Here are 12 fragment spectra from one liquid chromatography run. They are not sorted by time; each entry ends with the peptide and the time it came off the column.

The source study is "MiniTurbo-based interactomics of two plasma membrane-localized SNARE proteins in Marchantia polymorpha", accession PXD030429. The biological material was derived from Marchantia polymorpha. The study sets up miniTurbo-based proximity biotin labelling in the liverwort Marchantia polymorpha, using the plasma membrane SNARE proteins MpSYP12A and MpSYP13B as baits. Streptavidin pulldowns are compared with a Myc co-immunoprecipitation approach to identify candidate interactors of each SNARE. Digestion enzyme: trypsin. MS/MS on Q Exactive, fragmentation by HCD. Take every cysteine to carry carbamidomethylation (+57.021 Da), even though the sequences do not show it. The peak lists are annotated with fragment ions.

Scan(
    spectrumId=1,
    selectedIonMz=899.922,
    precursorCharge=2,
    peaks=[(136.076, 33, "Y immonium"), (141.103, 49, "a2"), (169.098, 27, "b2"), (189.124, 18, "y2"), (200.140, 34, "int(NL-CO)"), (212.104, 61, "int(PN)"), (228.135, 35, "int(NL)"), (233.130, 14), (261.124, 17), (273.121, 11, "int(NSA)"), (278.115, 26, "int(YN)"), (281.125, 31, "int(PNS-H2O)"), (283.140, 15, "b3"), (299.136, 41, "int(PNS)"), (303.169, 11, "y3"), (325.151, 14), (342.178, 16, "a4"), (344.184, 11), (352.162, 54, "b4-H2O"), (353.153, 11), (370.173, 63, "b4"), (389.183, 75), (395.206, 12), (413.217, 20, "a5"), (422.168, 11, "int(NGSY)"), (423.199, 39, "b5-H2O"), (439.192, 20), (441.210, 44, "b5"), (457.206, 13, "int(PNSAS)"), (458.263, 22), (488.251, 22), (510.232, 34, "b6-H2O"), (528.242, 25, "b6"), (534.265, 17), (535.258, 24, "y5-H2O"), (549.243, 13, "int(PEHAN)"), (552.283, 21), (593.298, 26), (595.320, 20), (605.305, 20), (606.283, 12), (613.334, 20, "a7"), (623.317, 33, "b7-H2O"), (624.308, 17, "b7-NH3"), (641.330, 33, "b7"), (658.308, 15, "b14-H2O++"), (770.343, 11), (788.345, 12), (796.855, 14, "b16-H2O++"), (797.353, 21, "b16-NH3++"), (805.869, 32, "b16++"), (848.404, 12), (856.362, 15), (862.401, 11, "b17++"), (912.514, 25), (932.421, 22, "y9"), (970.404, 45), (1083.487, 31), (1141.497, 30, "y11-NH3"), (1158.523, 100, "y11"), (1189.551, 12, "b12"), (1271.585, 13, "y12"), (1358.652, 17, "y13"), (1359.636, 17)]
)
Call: APNSASIPEHANGSYNLG
Assignment confidence: very high
Retention time: 81.7 min

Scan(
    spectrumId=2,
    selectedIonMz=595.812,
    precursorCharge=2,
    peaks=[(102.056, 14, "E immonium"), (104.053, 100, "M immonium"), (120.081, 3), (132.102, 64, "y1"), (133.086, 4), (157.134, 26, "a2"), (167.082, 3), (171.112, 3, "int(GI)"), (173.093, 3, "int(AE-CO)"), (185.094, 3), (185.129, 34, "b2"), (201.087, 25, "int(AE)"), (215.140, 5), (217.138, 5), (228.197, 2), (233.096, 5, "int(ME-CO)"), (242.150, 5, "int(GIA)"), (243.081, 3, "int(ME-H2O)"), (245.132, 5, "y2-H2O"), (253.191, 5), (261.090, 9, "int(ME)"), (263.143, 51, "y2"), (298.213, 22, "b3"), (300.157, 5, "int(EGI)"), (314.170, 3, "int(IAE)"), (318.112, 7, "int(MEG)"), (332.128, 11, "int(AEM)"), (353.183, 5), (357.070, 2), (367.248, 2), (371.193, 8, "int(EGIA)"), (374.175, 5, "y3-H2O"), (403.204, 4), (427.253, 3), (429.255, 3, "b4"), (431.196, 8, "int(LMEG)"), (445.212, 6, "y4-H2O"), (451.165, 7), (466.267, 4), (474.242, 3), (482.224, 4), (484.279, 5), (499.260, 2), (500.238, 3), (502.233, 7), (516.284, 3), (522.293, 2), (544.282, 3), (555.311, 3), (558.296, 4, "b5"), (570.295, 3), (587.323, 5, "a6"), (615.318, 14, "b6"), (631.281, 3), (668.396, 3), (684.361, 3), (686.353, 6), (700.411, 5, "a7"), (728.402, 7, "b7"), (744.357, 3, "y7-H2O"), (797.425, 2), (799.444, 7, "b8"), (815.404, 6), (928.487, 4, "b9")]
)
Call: ALLMEGIAEML
Assignment confidence: very high
Retention time: 102.1 min

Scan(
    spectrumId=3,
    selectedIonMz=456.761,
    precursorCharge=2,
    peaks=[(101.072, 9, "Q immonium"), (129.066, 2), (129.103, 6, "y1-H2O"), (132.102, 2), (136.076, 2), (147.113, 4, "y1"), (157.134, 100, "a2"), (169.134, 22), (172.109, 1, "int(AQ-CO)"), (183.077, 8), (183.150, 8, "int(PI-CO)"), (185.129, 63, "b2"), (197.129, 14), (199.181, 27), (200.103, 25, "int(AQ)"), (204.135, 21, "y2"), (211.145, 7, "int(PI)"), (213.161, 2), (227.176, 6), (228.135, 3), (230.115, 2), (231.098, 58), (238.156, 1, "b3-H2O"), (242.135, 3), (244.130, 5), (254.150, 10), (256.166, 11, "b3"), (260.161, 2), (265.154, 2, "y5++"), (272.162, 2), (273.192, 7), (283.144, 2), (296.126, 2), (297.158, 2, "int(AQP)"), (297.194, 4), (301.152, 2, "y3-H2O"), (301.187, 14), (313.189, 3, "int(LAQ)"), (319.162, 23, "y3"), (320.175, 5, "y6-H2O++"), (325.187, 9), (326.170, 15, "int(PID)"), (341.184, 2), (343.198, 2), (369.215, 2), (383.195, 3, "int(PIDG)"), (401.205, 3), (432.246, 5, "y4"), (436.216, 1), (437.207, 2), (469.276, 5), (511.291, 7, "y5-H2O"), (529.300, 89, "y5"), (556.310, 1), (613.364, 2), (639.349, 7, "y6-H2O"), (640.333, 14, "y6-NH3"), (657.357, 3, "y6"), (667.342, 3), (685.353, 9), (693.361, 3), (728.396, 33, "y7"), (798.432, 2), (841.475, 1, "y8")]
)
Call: ALAQPIDGK
Assignment confidence: very high
Retention time: 27.7 min

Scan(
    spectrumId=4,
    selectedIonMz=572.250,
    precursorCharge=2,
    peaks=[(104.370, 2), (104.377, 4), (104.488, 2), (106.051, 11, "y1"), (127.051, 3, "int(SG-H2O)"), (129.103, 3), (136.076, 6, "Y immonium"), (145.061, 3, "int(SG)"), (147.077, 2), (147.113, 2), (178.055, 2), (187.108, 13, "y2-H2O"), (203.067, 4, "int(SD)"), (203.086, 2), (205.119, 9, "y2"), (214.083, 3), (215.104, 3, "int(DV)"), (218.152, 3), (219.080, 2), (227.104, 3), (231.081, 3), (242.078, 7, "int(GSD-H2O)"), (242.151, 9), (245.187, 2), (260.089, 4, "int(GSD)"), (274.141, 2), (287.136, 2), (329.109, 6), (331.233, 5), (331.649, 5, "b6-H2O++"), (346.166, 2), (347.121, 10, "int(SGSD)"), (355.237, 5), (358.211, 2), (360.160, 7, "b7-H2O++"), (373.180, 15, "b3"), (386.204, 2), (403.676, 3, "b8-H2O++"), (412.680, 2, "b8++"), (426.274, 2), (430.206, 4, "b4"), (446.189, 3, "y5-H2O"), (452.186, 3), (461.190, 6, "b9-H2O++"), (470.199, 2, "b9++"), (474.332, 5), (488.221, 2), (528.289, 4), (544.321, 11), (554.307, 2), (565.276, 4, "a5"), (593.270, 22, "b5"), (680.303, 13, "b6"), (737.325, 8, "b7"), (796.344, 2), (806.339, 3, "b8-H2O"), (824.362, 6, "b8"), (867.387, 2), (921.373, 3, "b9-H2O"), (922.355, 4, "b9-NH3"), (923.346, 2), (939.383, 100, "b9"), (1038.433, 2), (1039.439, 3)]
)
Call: RTDGYSGSDVS
Assignment confidence: very high
Retention time: 15.8 min

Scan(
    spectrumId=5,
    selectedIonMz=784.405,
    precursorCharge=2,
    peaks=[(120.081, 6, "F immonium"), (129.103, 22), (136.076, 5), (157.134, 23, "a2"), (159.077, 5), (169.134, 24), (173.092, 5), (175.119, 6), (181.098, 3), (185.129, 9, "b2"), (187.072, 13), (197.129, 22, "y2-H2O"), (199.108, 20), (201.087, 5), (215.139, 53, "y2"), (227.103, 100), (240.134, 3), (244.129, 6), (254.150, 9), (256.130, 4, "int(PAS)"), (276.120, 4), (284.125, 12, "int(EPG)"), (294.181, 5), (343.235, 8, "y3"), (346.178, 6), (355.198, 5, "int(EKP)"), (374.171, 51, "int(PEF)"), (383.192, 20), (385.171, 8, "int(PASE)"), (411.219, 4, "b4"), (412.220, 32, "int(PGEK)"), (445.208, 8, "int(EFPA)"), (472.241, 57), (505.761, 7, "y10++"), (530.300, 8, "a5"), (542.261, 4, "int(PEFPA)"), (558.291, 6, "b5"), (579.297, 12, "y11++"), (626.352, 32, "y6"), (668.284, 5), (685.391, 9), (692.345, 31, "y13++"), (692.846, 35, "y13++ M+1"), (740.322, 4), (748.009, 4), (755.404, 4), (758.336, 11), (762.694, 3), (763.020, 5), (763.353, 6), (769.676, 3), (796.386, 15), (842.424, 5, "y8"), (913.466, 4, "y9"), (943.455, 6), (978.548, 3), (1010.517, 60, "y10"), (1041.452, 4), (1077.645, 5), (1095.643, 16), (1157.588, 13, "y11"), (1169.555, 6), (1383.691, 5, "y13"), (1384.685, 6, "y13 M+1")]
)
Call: ALPEFPASEPGEKPV
Assignment confidence: very high
Retention time: 93.6 min

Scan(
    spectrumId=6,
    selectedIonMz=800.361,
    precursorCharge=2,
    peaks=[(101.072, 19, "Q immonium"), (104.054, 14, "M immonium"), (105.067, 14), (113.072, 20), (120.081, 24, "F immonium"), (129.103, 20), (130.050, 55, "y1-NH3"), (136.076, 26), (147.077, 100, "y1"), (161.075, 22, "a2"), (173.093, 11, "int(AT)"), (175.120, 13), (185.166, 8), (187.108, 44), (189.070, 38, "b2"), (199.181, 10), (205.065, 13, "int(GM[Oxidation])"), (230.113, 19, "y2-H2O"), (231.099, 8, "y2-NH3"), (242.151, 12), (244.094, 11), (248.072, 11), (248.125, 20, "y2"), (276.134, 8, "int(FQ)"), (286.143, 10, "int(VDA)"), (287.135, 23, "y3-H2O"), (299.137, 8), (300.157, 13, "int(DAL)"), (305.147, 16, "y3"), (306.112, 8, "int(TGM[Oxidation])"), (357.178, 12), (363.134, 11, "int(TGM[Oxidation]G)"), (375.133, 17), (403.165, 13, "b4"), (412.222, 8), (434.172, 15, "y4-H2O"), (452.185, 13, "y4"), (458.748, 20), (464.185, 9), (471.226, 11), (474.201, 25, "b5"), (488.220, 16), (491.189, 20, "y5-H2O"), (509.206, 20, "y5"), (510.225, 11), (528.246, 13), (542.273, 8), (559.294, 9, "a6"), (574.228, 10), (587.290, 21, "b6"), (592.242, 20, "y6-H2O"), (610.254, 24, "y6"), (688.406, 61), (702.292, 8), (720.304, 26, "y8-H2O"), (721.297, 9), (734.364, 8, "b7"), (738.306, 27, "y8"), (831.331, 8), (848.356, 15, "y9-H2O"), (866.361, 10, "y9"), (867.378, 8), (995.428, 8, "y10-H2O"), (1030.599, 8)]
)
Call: GMVDALFQGATGM[Oxidation]GTQ
Assignment confidence: very high
Retention time: 93.9 min

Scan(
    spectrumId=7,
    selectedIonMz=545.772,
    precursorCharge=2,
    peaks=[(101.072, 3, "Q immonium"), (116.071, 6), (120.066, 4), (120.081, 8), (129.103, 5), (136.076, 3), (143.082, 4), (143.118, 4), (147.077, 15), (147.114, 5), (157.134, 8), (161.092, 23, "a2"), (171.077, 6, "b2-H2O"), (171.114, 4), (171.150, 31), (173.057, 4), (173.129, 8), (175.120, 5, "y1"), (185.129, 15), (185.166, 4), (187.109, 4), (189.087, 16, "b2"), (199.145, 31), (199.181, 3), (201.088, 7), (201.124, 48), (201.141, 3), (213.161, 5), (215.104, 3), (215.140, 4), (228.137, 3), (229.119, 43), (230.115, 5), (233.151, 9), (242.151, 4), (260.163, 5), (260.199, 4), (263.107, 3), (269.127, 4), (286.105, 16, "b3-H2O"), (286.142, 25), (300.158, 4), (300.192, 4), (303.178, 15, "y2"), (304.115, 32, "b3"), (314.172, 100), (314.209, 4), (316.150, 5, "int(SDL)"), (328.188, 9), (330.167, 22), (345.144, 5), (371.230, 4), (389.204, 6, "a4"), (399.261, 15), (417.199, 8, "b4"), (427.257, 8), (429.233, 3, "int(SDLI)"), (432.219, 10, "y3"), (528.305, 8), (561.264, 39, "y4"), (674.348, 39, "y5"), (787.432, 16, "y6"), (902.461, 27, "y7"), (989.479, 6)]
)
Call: TSDLIEEQR
Assignment confidence: very high
Retention time: 30.9 min

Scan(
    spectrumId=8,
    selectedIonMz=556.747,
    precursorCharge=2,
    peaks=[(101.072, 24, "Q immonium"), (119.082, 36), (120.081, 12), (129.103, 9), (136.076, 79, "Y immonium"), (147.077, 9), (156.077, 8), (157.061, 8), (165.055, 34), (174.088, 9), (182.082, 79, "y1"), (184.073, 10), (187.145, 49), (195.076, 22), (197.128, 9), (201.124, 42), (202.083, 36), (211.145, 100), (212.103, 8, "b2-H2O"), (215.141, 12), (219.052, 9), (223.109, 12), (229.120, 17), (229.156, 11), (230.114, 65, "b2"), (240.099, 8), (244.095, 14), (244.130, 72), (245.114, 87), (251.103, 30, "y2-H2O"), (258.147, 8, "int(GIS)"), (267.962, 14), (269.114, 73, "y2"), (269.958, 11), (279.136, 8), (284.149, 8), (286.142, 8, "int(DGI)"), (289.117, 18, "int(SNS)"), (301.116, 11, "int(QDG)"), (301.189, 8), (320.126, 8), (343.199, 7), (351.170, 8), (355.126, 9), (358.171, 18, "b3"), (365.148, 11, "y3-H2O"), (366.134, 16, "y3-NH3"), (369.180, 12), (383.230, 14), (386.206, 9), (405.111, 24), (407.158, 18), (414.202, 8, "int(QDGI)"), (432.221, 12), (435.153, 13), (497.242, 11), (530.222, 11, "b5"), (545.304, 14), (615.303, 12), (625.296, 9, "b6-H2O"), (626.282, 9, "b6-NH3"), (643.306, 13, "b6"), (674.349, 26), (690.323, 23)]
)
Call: TQQDGISNSY
Assignment confidence: very high
Retention time: 34.3 min

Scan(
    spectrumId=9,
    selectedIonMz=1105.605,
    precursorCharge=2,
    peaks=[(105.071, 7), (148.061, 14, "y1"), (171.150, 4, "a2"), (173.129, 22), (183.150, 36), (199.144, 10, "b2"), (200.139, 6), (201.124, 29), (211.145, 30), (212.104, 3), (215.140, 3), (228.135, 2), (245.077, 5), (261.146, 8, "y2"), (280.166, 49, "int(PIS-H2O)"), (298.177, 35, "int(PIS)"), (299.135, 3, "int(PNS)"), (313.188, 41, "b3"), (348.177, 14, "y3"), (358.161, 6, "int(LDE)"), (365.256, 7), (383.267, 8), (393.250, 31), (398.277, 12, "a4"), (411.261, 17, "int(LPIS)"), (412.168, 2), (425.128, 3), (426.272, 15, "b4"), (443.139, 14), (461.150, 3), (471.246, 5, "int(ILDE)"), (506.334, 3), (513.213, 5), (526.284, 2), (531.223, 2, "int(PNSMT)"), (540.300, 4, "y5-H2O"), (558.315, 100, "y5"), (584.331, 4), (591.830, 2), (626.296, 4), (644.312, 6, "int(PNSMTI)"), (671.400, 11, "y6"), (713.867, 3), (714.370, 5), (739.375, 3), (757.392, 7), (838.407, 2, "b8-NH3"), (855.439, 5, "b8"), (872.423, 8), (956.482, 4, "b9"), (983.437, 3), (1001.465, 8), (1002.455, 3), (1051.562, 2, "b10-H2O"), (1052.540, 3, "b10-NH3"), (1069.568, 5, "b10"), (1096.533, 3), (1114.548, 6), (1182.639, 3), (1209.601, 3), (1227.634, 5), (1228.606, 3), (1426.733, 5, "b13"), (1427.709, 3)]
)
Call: VVNIPNSMTILDELLPISIE
Assignment confidence: very high
Retention time: 104.5 min

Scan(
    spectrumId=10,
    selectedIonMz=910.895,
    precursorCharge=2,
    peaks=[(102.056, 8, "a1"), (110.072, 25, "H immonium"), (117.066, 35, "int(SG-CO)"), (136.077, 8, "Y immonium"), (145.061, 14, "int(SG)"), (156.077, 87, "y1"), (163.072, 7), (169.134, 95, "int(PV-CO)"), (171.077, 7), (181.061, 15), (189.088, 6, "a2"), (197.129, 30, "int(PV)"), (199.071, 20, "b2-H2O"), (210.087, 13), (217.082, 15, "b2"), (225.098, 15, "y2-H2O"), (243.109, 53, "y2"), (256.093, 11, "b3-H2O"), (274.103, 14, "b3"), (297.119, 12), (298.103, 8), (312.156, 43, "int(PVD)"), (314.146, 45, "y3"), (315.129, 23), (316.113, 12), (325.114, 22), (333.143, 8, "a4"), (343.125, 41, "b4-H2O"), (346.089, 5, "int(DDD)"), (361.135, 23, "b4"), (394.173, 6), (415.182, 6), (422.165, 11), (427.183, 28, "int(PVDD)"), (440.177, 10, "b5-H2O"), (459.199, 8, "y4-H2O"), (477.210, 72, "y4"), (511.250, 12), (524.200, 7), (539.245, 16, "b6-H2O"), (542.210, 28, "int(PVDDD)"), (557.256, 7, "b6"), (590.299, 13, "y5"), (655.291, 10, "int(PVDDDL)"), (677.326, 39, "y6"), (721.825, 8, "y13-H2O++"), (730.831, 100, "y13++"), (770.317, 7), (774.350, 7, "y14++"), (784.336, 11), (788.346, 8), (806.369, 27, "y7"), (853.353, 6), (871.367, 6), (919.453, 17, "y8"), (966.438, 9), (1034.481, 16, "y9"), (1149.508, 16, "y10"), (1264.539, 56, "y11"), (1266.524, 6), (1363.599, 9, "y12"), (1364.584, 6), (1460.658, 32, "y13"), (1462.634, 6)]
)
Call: ESGSPVDDDLESIYASH
Assignment confidence: very high
Retention time: 92.8 min

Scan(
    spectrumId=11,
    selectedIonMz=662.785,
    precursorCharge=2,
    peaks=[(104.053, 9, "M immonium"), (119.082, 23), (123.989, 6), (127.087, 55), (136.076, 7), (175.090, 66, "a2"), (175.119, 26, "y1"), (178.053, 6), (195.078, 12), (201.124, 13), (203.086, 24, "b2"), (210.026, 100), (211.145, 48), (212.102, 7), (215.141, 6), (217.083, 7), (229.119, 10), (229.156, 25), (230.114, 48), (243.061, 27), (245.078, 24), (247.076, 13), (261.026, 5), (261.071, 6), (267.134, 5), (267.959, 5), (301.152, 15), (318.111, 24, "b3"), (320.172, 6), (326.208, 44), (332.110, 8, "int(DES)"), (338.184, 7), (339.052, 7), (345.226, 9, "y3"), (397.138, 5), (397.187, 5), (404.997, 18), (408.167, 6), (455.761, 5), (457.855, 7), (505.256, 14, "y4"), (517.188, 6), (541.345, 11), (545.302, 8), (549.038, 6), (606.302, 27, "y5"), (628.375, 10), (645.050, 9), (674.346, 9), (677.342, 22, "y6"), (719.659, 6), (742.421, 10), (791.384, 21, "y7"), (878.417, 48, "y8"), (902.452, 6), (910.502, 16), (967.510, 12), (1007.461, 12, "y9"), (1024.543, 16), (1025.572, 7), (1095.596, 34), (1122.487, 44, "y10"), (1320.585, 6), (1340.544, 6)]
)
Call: AMDESNATCGLR
Assignment confidence: very high
Retention time: 34.0 min

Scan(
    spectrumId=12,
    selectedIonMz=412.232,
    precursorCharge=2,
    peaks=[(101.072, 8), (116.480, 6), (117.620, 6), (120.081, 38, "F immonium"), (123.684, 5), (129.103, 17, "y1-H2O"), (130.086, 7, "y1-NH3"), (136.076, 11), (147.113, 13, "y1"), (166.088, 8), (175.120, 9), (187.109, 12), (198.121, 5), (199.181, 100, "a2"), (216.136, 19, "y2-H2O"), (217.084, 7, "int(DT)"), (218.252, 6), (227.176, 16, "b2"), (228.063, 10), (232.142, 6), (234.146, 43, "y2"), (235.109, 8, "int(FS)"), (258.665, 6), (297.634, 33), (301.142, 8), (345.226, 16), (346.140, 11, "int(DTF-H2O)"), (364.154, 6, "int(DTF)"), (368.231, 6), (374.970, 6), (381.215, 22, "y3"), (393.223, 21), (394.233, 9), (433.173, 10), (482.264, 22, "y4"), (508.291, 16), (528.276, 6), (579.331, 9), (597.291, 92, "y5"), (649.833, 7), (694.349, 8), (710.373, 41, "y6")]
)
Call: IIDTFSK
Assignment confidence: very high
Retention time: 36.6 min